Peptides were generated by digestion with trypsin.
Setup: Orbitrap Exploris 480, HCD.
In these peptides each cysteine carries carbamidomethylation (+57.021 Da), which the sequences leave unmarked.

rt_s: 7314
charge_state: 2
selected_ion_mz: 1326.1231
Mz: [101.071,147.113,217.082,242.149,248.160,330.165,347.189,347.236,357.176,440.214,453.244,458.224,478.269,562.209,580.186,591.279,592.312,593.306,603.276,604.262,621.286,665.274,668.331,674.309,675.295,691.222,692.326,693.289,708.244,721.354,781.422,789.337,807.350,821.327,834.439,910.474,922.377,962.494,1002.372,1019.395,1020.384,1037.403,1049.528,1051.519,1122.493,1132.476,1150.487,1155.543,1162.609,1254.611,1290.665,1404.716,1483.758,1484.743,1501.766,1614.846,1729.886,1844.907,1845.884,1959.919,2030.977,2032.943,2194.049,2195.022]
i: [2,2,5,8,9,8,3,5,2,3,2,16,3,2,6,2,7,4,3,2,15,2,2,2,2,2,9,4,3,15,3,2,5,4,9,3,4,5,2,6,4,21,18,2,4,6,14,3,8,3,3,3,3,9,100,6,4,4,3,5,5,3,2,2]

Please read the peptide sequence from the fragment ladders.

In neutral form, the 2+ precursor at m/z 1326.1231 has a mass of 2650.232 Da.

Here is the y series, read from the C-terminus and starting from water plus a proton (19.018):
y1 147.113: +128.095 = K
y2 248.160: +101.047 = T
y4 478.269: +230.109 = a gap that fits E + T, or M + V (order open)
y5 592.312: +114.043 = N
y6 721.354: +129.042 = E
y7 834.439: +113.085 = L/I
y8 962.494: +128.055 = Q
y9 1049.528: +87.034 = S
y10 1162.609: +113.081 = L/I
y11 1290.665: +128.056 = Q
y12 1404.716: +114.051 = N
y13 1501.766: +97.050 = P
y14 1614.846: +113.080 = L/I
y15 1729.886: +115.040 = D
y16 1844.907: +115.021 = D
y17 1959.919: +115.012 = D
The whole peptide (MH+) lies 691.32 above the last y ion, matching a gap, not read here

The b series goes from the N-terminus, and its starting value is a proton (1.007):
b2 217.082: +216.075 = a gap that fits D + T, or E + S (order open)
b3 330.165: +113.083 = L/I
b4 458.224: +128.059 = Q
b5 621.286: +163.062 = Y
b6 692.326: +71.040 = A
b7 807.350: +115.024 = D
b8 922.377: +115.027 = D
b9 1037.403: +115.026 = D
b10 1150.487: +113.084 = L/I

Sequence with mass gaps: [216.075 Da]LQYADDDLPNQLSQLEN[230.109 Da]TK. L is written for L/I.

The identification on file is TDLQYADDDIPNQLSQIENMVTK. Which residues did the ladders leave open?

216.075: TD, 216.075 by calculation
230.109: MV, 230.109 by calculation
Calculated mass 2650.243 Da; observed 2650.232 Da.

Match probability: 99%
Peak labels:
147.113 y1
248.160 y2
478.269 y4
592.312 y5
721.354 y6
834.439 y7
962.494 y8
1049.528 y9
1162.609 y10
1290.665 y11
1404.716 y12
1501.766 y13
1614.846 y14
1729.886 y15
1844.907 y16
1959.919 y17
2030.977 y18
2194.049 y19
217.082 b2
330.165 b3
458.224 b4
621.286 b5
692.326 b6
807.350 b7
922.377 b8
1037.403 b9
1150.487 b10
1483.758 y13-H2O
1484.743 y13-NH3
440.214 b4-H2O
603.276 b5-H2O
604.262 b5-NH3
674.309 b6-H2O
675.295 b6-NH3
789.337 b7-H2O
1019.395 b9-H2O
1020.384 b9-NH3
1132.476 b10-H2O
1122.493 a10
242.149 internal LQ
357.176 internal DLQ
453.244 internal IPNQ
668.331 internal PNQLSQ
101.071 Q immonium